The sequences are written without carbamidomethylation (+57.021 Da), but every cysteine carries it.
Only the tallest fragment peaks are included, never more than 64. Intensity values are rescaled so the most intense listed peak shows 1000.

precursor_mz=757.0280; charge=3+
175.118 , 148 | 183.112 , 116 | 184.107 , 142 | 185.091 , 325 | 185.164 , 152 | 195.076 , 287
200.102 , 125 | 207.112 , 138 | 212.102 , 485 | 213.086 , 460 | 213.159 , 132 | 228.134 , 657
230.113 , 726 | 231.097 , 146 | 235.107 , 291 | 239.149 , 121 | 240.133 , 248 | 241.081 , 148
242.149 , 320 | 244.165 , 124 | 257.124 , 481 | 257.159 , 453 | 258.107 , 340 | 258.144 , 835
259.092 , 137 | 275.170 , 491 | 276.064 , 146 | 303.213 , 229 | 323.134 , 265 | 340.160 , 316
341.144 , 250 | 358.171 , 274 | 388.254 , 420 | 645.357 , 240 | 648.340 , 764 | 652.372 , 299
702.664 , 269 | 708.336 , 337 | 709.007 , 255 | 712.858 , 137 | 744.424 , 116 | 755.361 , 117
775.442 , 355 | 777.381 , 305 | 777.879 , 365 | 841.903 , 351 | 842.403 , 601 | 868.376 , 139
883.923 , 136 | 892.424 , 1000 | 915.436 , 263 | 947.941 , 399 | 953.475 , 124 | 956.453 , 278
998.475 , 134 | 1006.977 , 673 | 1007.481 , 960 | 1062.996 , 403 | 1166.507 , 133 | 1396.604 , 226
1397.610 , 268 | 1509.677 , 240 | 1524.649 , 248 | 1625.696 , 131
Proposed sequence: GAQTQTEEEMTRYVQELQK
Est. probability: 99%
Precursor error: -3.1 ppm; Bond coverage: 11 of 18; From protein: Follistatin-related protein 1 (FSTL1, Q12841); Residues: 274-292; Organism: Homo sapiens; Observed mass: 2268.062 Da; Order taken from the database: G1-Q3, M10-Y13, Q15-E16, Q18-K19
Assigned peaks:
175.118 , 148 [unknown] | 183.112 , 116 [unknown] | 184.107 , 142 [unknown] | 185.091 , 325 [unknown] | 185.164 , 152 [unknown] | 195.076 , 287 [unknown]
200.102 , 125 [unknown] | 207.112 , 138 [unknown] | 212.102 , 485 [unknown] | 213.086 , 460 [unknown] | 213.159 , 132 [unknown] | 228.134 , 657 [unknown]
230.113 , 726 [unknown] | 231.097 , 146 [unknown] | 235.107 , 291 [unknown] | 239.149 , 121 [unknown] | 240.133 , 248 [unknown] | 241.081 , 148 [unknown]
242.149 , 320 [unknown] | 244.165 , 124 [unknown] | 257.124 , 481 [b3] | 257.159 , 453 [y2-H2O] | 258.107 , 340 [unknown] | 258.144 , 835 [y2-NH3]
259.092 , 137 [unknown] | 275.170 , 491 [y2] | 276.064 , 146 [unknown] | 303.213 , 229 [unknown] | 323.134 , 265 [unknown] | 340.160 , 316 [b4-H2O]
341.144 , 250 [b4-NH3] | 358.171 , 274 [b4] | 388.254 , 420 [y3] | 645.357 , 240 [y5] | 648.340 , 764 [y10^2+] | 652.372 , 299 [unknown]
702.664 , 269 [unknown] | 708.336 , 337 [unknown] | 709.007 , 255 [unknown] | 712.858 , 137 [y11^2+] | 744.424 , 116 [y6] | 755.361 , 117 [unknown]
775.442 , 355 [unknown] | 777.381 , 305 [y12^2+] | 777.879 , 365 [y12^2+ 13C] | 841.903 , 351 [y13^2+] | 842.403 , 601 [y13^2+ 13C] | 868.376 , 139 [b15-NH3^2+]
883.923 , 136 [unknown] | 892.424 , 1000 [y14^2+] | 915.436 , 263 [unknown] | 947.941 , 399 [y15-NH3^2+] | 953.475 , 124 [unknown] | 956.453 , 278 [y15^2+]
998.475 , 134 [y16-NH3^2+] | 1006.977 , 673 [y16^2+] | 1007.481 , 960 [y16^2+ 13C] | 1062.996 , 403 [unknown] | 1166.507 , 133 [unknown] | 1396.604 , 226 [unknown]
1397.610 , 268 [unknown] | 1509.677 , 240 [unknown] | 1524.649 , 248 [unknown] | 1625.696 , 131 [unknown]

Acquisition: In terms of species, the sample is from Homo sapiens. Sample details: strain: MDA-MB-231; material: conditioned medium (secretome); method: SILAC, Q Exactive. The protease here was trypsin. Which fragmentation method? HCD.